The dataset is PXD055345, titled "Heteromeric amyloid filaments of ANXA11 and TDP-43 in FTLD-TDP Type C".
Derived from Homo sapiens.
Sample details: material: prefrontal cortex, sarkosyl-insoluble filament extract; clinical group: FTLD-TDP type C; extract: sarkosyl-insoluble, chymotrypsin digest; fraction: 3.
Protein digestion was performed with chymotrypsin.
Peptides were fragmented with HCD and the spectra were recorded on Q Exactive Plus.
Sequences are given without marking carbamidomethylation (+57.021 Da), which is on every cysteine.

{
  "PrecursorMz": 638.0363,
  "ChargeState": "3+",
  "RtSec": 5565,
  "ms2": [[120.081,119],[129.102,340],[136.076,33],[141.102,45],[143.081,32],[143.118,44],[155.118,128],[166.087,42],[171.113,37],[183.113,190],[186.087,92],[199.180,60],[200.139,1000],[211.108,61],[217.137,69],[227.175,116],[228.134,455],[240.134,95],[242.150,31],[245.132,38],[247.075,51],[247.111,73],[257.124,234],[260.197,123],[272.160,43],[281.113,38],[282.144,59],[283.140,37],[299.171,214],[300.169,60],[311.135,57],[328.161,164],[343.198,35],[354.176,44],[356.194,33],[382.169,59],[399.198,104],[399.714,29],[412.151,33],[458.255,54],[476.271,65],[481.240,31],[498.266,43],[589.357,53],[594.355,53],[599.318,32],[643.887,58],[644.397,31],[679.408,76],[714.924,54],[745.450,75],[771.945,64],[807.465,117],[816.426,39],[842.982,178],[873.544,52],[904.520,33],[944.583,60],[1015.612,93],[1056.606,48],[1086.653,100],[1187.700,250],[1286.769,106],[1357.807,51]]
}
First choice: NLAANAAVTAAAKGVLSEKL (near certain, 99%)
Modified residues: none
Mass error: +4.3 ppm
Share of listed intensity explained: 66%
Bonds covered: 15 of 19
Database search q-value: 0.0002
Source protein: Receptor expression-enhancing protein 2 (REEP2, Q9BRK0)
Protein positions: 127-146
Protein's organism: Homo sapiens
Precursor neutral mass: 1911.087 Da
Order not fixed by the main ion series: N1-L2, G14-V15, S17-E18, K19-L20
Matched peaks: 260.197 is y2 +KL; 476.271 is y4 +SE; 589.357 is y5 +L; 745.450 is y7 +GV; 873.544 is y8 +K; 944.583 is y9 +A; 1015.612 is y10 +A; 1086.653 is y11 +A; 1187.700 is y12 +T; 594.355 is y12++; 1286.769 is y13 +V; 643.887 is y13++; 1357.807 is y14 +A; 679.408 is y14++; 714.924 is y15++ +A; 771.945 is y16++ +N; 807.465 is y17++ +A; 842.982 is y18++ +A; 228.134 is b2 +NL; 299.171 is b3 +A; 211.108 is b2-NH3; 282.144 is b3-NH3; 200.139 is a2; 143.081 is internal-AA; 143.118 is internal-AV-CO; 171.113 is internal-AV; 186.087 is internal-AN; 242.150 is internal-AAV; 257.124 is internal-AAN; 272.160 is internal-AVT; 328.161 is internal-AANA; 343.198 is internal-AAVT; 356.194 is internal-NAAV